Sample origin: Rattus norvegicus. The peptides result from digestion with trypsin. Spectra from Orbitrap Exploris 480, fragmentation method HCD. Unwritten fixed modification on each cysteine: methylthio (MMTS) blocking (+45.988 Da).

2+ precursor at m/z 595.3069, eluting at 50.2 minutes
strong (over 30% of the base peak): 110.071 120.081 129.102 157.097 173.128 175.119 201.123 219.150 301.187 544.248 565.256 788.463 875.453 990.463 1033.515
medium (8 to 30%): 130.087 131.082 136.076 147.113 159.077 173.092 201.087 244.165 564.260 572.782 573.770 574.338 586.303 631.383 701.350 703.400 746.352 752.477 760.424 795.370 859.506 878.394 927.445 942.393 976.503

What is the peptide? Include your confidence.
* GVGTDEETLIR: almost certain, 99%

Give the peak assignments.
m/z 129.102: a2
m/z 1033.515: y9
m/z 875.453: y7
m/z 175.119: y1
m/z 157.097: b2
m/z 586.303: precursor-H2O++
m/z 760.424: y6
m/z 976.503: y8
m/z 631.383: y5

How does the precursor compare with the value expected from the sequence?
Since the calculated m/z is 595.3066, the error works out to +0.5 ppm.